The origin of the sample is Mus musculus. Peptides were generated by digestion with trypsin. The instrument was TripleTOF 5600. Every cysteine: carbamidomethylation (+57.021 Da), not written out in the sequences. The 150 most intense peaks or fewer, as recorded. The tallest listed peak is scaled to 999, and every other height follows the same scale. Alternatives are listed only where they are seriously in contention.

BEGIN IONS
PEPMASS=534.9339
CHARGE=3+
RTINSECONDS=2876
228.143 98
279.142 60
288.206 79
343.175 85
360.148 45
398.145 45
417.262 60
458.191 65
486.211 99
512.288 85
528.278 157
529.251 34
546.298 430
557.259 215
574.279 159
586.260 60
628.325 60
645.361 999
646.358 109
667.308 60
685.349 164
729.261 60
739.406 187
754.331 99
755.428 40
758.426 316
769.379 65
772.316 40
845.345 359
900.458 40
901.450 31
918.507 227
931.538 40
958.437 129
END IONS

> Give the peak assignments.
y(2) (288.206) | y(4) (546.298) | y(5) (645.361) | y(6) (758.426) | b(4) (486.211) | b(5) (557.259) | b(7) (845.345) | b(8) (958.437) | y(4)-H2O (528.278) | y(5)-NH3 (628.325) | y(7)-H2O (900.458) | y(7)-NH3 (901.450) | b(6)-H2O (667.308) | parent-NH3+++ (529.251) | int(QEEA) (458.191) | y(5) iso1 (646.358)

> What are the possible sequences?
VQEEAQCLVEELR
Reliability: 99%

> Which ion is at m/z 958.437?
At m/z 958.437: b(8), corresponding to the first 8 residues (VQEEAQCL), charge 1+.

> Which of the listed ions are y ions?
y2, y4, y5 and y6.